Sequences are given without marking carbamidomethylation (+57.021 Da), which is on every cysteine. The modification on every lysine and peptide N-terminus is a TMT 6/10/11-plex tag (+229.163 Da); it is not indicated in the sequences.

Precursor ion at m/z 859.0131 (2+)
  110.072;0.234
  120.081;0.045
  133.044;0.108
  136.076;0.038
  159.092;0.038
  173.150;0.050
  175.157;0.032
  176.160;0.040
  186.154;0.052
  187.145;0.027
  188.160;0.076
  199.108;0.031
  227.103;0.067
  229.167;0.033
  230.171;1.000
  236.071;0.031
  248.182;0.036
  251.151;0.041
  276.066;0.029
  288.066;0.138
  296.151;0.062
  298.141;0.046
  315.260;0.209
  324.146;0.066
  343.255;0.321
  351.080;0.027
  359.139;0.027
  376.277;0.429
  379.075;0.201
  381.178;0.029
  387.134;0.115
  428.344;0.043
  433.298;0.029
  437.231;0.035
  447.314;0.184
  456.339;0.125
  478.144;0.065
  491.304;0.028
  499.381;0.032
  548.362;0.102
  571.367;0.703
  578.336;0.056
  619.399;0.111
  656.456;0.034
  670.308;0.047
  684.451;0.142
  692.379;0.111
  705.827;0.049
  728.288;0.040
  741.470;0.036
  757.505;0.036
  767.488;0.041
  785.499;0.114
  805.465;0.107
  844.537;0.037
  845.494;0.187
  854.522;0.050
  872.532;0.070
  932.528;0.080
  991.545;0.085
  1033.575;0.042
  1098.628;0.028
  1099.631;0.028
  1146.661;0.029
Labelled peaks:
ion	m/z
y1 +K	376.277
y2 +A	447.314
y3 +T	548.362
y4 +A	619.399
y6 +PE	845.494
y7 +S	932.528
y8 +T	1033.575
y9 +L	1146.661
b1 +L	343.255
b2 +L	456.339
b3 +N[Deamidated]	571.367
b4 +L	684.451
b5 +T	785.499
b6 +S	872.532
b8 +PE	1098.628
b5-H2O	767.488
b6-H2O	854.522
a1	315.260
a2	428.344
a4	656.456
a5	757.505
a6	844.537
PE-CO internal	199.108
PE internal	227.103
PEA internal	298.141
cleaved tag	230.171
b8+i	1099.631
Proposed peptide: LLN[Deamidated]LTSPEATAK, probability 0.99
PTMs: deamidation on N3 | Chemical formula: C71[13C]8H135N15[15N]2O24 | Theoretical neutral mass: 1716.0075 Da | Mass error: +2.4 ppm | Bond coverage: 10 of 11 | Source protein: Ectonucleoside triphosphate diphosphohydrolase 2 (Entpd2, O55026) | Residues the ladder does not order: P7-E8

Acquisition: Sample species: Mus musculus.